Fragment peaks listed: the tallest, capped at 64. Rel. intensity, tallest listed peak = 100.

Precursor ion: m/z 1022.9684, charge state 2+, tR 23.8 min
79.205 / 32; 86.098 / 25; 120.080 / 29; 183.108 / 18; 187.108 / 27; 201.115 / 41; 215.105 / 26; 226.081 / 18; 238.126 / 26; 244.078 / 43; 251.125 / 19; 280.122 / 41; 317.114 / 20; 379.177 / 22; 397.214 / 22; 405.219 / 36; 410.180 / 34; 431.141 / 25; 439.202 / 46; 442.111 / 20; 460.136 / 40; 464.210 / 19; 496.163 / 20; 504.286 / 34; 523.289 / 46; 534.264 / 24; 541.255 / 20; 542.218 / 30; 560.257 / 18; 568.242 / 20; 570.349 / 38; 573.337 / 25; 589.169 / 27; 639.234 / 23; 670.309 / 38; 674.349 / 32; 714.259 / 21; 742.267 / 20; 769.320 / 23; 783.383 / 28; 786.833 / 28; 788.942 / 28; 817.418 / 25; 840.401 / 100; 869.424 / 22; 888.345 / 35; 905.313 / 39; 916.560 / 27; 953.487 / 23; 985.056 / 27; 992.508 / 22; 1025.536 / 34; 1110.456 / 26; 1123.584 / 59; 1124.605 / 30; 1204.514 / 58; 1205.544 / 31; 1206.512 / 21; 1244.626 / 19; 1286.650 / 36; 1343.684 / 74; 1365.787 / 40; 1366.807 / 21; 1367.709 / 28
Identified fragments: y3 +SYK at 397.214 | y5 +GS at 541.255 | y6 +E at 670.309 | y7 +L at 783.383 | y8 +G at 840.401 | y9 +I at 953.487 | y11 +VA at 1123.584 | y12 +Y at 1286.650 | y13 +G at 1343.684 | b4 at 460.136 | b5 +E at 589.169 | b11 at 1205.544 | b4-H2O at 442.111 | b7-NH3 at 742.267 | b8-NH3 at 905.313 | imm(L/I) at 86.098 | y11 13C at 1124.605
Peptide matches:
1. DDDNELGYVAIGLEGSSYK 0.99
Mods: none; Elemental formula: C88H133N21O35; Error: -2.5 ppm; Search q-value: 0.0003; Protein: Mitochondrial-processing peptidase subunit beta (LOC100579052, A0A7M7GJS1); Species: Apis mellifera; Precursor neutral mass: 2043.922 Da; Order taken from the database: D1-N4, V9-A10, G15-S16, S17-K19

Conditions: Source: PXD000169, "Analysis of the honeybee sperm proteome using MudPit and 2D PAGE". Organism(s): Apis mellifera. Digestion protease: trypsin.